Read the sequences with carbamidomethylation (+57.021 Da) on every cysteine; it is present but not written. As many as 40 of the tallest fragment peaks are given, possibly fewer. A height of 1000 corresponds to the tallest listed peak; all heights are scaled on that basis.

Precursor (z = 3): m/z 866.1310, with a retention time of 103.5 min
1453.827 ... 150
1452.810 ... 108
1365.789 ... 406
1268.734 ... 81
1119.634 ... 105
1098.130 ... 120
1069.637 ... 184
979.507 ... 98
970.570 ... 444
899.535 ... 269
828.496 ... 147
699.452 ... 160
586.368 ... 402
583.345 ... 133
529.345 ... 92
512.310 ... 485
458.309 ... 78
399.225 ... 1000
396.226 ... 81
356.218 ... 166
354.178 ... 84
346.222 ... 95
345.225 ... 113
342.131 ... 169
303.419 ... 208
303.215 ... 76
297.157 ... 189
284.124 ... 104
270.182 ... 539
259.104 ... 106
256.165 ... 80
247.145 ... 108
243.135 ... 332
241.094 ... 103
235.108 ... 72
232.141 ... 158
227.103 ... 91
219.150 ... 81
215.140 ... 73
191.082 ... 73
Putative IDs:
1. (carb)-LLELAGPEDYSPAQVAAELGAILGR | 0.90
Monoisotopic mass: 2595.3544 Da
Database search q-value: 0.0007
From protein: NmrA-like domain-containing protein (NITINOP_0176, A0A0S4KPC9)
Organism: Candidatus Nitrospira
Observed mass: 2595.371 Da
Peak annotations:
1453.827 ... 150 = n/a
1452.810 ... 108 = y15
1365.789 ... 406 = y14
1268.734 ... 81 = y13
1119.634 ... 105 = n/a
1098.130 ... 120 = n/a
1069.637 ... 184 = y11
979.507 ... 98 = n/a
970.570 ... 444 = y10
899.535 ... 269 = y9
828.496 ... 147 = y8
699.452 ... 160 = y7
586.368 ... 402 = y6
583.345 ... 133 = b5
529.345 ... 92 = y5
512.310 ... 485 = b4
458.309 ... 78 = y4
399.225 ... 1000 = b3
396.226 ... 81 = internal PAQV
356.218 ... 166 = internal LEL
354.178 ... 84 = n/a
346.222 ... 95 = n/a
345.225 ... 113 = y3
342.131 ... 169 = internal PED
303.419 ... 208 = n/a
303.215 ... 76 = n/a
297.157 ... 189 = internal PAQ
284.124 ... 104 = internal GPE
270.182 ... 539 = b2
259.104 ... 106 = n/a
256.165 ... 80 = n/a
247.145 ... 108 = n/a
243.135 ... 332 = internal LE
241.094 ... 103 = n/a
235.108 ... 72 = n/a
232.141 ... 158 = y2
227.103 ... 91 = internal PE
219.150 ... 81 = n/a
215.140 ... 73 = internal LE-CO
191.082 ... 73 = n/a

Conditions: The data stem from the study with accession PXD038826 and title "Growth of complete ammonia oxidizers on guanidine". Sample: Candidatus Nitrospira inopinata. The proteins had been digested by trypsin. Precursors were fragmented using HCD; instrument: Q Exactive HF.